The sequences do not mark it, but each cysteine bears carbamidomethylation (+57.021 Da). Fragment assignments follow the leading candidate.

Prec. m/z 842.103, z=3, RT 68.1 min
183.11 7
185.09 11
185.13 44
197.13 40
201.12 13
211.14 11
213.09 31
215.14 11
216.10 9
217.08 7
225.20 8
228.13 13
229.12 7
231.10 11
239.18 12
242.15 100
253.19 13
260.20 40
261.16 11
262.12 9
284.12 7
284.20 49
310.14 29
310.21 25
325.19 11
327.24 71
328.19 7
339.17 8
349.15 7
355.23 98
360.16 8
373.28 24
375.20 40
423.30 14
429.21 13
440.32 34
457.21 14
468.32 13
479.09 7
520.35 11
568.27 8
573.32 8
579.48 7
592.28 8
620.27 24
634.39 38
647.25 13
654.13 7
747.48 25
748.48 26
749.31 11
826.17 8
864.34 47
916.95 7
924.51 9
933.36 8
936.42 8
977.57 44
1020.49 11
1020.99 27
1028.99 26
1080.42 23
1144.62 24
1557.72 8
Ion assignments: b(3) 242.15, b(4) 355.23, a(4) 327.24, internal-LGL 284.20, y(8) 977.57, b(2) 185.13, y(2) 260.20, internal-INF 375.20, y(5) 634.39, a(5) 440.32, internal-PPD 310.14, y(17)^2 1028.99, y(6) 747.48, internal-PPDFY 620.27, y(3) 373.28, internal-PPDF 457.21, b(5) 468.32, internal-PPDFYE 749.31, y(4) 520.35, internal-PDF 360.16
Peptide call: ALGLLPPDFYEDSETEINFLLK, probability 0.99
Modified residues: none
Molecular formula: C118H178N24O37
Calculated monoisotopic mass: 2523.2785 Da
Matched intensity: 56%
Backbone bonds with an ion: 10 of 21
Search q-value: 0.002
Precursor neutral mass: 2523.287 Da
Order taken from the database: A1-L2, P6-E14, T15-E16, L21-K22

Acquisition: Proteolysis: trypsin. Spectra were acquired by HCD fragmentation; the instrument was Q Exactive.